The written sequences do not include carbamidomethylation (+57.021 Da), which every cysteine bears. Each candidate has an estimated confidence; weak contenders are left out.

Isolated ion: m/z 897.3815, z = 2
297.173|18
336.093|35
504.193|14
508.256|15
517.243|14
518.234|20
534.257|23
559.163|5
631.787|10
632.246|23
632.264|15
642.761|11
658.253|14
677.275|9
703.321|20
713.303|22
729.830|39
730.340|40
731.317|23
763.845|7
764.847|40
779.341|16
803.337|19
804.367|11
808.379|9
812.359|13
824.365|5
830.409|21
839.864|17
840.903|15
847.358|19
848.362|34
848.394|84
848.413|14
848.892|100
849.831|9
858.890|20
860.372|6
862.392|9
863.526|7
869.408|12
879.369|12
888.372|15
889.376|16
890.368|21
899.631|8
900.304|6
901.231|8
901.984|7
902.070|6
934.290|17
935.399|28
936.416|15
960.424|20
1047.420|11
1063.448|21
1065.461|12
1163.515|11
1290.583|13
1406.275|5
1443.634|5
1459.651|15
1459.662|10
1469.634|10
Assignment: PAS[Phospho]PAQVQSSQDGGCPK
Certainty: likely, 80%
Alternatives: anything else [unlikely, 20%]
Measured neutral mass: 1792.748 Da
Assigned peaks:
297.173|18 ?
336.093|35 b(3)
504.193|14 b(5)
508.256|15 ?
517.243|14 ?
518.234|20 y(5)
534.257|23 b(6)-H3PO4
559.163|5 ?
631.787|10 ?
632.246|23 b(6)
632.264|15 ?
642.761|11 ?
658.253|14 ?
677.275|9 ?
703.321|20 a(7)
713.303|22 b(7)-H2O
729.830|39 y(14)++
730.340|40 ?
731.317|23 b(7)
763.845|7 ?
764.847|40 ?
779.341|16 ?
803.337|19 ?
804.367|11 ?
808.379|9 ?
812.359|13 ?
824.365|5 ?
830.409|21 ?
839.864|17 y(16)-H2O++
840.903|15 ?
847.358|19 ?
848.362|34 y(8)
848.394|84 precursor-H3PO4++
848.413|14 b(9)-H3PO4
848.892|100 precursor-H3PO4++ M+1
849.831|9 ?
858.890|20 ?
860.372|6 ?
862.392|9 ?
863.526|7 ?
869.408|12 ?
879.369|12 ?
888.372|15 precursor-H2O++
889.376|16 ?
890.368|21 ?
899.631|8 ?
900.304|6 ?
901.231|8 ?
901.984|7 ?
902.070|6 ?
934.290|17 ?
935.399|28 y(9)
936.416|15 ?
960.424|20 ?
1047.420|11 ?
1063.448|21 y(10)
1065.461|12 ?
1163.515|11 ?
1290.583|13 y(12)
1406.275|5 ?
1443.634|5 ?
1459.651|15 ?
1459.662|10 ?
1469.634|10 ?

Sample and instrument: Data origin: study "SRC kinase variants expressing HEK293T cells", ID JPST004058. Sample origin: Homo sapiens. The protein sample was treated with trypsin for digestion.